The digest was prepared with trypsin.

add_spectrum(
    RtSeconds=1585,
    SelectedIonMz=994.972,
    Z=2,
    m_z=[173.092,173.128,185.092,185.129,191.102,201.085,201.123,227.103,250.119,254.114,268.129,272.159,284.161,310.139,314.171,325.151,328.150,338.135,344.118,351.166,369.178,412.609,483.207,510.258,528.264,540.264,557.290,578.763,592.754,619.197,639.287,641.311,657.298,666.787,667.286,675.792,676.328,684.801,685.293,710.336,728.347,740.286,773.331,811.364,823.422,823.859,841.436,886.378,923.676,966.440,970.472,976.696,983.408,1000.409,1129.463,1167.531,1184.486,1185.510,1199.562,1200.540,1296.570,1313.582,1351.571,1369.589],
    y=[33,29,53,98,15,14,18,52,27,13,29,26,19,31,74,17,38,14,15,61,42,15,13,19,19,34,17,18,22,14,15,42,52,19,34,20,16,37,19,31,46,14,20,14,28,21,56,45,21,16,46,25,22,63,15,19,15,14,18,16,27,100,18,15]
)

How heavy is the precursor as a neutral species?
Neutral mass = 2 × (m/z − 1.00728) = 1987.929 Da.

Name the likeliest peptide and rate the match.
IAEPETSIENDNPSTTVAT
Match probability: 0.99

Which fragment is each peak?
1313.582 b12, 185.129 b2, 314.171 b3, 841.436 b8, 970.472 b9, 728.347 b7, 641.311 b6, 328.150 internal PET, 540.264 b5, 173.092 y2-H2O, 710.336 b7-H2O, 310.139 internal PET-H2O, 823.422 b8-H2O, 1296.570 b12-NH3, 272.159 y3-H2O, 528.264 internal PETSI, 1199.562 b11, 557.290 internal PSTTVA, 344.118 internal NDN, 191.102 y2

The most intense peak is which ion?
For m/z 1313.582, the assignment is b12: the first 12 residues (IAEPETSIENDN), charge 1+.

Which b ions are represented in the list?
b2, b3, b5, b6, b7, b8, b9, b11 and b12.